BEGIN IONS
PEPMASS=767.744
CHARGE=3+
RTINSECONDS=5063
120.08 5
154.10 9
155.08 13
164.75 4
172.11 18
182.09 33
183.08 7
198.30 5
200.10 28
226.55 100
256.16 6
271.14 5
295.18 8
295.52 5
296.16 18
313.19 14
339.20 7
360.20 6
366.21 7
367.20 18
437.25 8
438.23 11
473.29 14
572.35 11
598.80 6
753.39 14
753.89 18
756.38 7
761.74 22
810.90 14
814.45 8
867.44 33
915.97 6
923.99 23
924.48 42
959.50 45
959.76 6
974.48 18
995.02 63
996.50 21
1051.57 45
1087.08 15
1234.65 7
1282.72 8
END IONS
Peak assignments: 120.08 [imm F], 172.11 [a2], 182.09 [b2-H2O], 183.08 [b2-NH3], 200.10 [b2], 256.16 [AIA internal], 295.18 [b3-H2O], 296.16 [b3-NH3], 313.19 [b3], 360.20 [y3], 366.21 [b4-H2O], 367.20 [b4-NH3], 437.25 [b5-H2O], 438.23 [b5-NH3], 473.29 [y4], 572.35 [y5], 753.39 [y12(2+)], 753.89 [y12(2+) isotope], 761.74 [precursor-H2O(3+)], 810.90 [y13(2+)], 814.45 [y7], 867.44 [y14(2+)], 923.99 [y15(2+)], 959.50 [y16(2+)], 974.48 [y8], 995.02 [y17(2+)], 1051.57 [y18(2+)], 1087.08 [y19(2+)], 1234.65 [y10]
Putative IDs:
1. QAIAALIDRDFIC(+57.02)NQVLQGR (50%)
2. QALAALIDRDFIC(+57.02)NQVLQGR (50%)

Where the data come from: This sample is of Fervidobacterium pennivorans DSM 9078 origin. Sample details: strain: DSM 9078; genome: CP003260. Digested with trypsin. These spectra were measured on Orbitrap Exploris 480.